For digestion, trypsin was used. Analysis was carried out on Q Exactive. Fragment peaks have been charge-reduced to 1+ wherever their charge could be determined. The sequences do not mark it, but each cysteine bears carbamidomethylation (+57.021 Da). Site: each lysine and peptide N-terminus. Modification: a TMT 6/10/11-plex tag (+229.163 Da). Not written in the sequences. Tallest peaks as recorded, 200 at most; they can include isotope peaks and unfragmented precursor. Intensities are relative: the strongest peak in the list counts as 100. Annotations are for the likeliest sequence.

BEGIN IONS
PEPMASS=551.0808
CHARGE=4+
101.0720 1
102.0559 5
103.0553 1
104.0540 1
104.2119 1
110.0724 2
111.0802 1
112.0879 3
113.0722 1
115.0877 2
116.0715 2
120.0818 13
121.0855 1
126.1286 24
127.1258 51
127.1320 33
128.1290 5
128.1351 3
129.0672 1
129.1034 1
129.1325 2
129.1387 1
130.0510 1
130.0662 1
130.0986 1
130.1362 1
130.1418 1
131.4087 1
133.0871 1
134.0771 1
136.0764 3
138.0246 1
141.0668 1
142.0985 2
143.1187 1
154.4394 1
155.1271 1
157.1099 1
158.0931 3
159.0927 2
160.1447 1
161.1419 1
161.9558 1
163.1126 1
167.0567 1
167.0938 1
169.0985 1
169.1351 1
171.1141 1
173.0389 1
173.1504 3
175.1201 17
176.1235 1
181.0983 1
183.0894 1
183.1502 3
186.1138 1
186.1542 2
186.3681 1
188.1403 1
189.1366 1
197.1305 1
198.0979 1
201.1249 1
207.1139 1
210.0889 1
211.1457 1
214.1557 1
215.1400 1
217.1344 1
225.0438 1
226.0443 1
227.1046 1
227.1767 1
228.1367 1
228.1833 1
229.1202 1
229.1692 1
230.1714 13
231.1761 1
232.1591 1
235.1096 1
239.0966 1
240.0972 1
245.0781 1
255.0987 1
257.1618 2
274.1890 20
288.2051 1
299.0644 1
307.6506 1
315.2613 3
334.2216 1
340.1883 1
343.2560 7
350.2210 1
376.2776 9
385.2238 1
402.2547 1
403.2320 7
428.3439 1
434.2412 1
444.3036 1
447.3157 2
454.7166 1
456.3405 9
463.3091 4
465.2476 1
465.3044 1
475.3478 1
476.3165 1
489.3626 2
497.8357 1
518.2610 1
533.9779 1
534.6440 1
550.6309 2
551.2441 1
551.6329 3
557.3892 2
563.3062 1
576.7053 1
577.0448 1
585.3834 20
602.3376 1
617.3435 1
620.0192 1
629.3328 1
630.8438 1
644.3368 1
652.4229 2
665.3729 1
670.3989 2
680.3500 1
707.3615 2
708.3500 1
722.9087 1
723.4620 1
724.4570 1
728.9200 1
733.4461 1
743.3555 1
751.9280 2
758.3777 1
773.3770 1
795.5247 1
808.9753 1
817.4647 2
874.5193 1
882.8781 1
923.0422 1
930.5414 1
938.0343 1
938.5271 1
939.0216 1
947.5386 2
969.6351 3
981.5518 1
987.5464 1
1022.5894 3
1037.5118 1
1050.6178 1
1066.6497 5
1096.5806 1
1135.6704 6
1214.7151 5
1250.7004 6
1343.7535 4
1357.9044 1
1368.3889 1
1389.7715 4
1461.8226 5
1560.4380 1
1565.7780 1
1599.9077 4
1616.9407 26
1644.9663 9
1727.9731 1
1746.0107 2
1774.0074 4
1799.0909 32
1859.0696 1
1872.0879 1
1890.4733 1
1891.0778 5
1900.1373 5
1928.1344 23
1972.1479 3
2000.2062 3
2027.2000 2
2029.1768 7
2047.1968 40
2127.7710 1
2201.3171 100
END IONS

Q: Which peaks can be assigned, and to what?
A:
175.1201  y_1 +R
274.1890  y_2 +V
403.2320  y_3 +E
518.2610  y_4 +D
1022.5894  y_6 +FK
1135.6704  y_7 +L
1250.7004  y_8 +D
1616.9407  y_11 +PLR
808.9753  y_11(2+)
1859.0696  y_13 +LE
343.2560  b_1 +L
456.3405  b_2 +L
585.3834  b_3 +E
795.5247  b_5 +PL
476.3165  b_6(2+) +R
1066.6497  b_7 +D
1799.0909  b_11
1928.1344  b_12 +E
2027.2000  b_13 +V
157.1099  y_1-H2O
158.0931  y_1-NH3
257.1618  y_2-NH3
385.2238  y_3-H2O
617.3435  y_8-NH3(2+)
1389.7715  y_9-NH3
751.9280  y_10-NH3(2+)
1599.9077  y_11-NH3
1727.9731  y_12-H2O
315.2613  a_1
428.3439  a_2
557.3892  a_3
1900.1373  a_12
2201.3171  precursor
183.1502  internal PL-CO
201.1249  internal DL-CO
211.1457  internal PL
227.1046  internal EP
229.1202  internal DL
245.0781  internal DE
340.1883  internal LEP
602.3376  internal KDE
733.4461  internal DLFK
102.0559  imm(E)
112.0879  imm(R-NH3)
120.0818  imm(F)
230.1714  intact tag
126.1286  tag reporter
127.1258  tag reporter
127.1320  tag reporter
128.1290  tag reporter
128.1351  tag reporter
129.1325  tag reporter
129.1387  tag reporter
130.1362  tag reporter
130.1418  tag reporter
121.0855  imm(F) iso1
176.1235  y_1 iso1
231.1761  intact tag iso1

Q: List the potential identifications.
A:
- LLEPLRDLFKDEVR - 99%

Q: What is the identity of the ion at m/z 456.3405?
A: The peak at m/z 456.3405 is b_2: the first 2 residues (LL), charge 1+.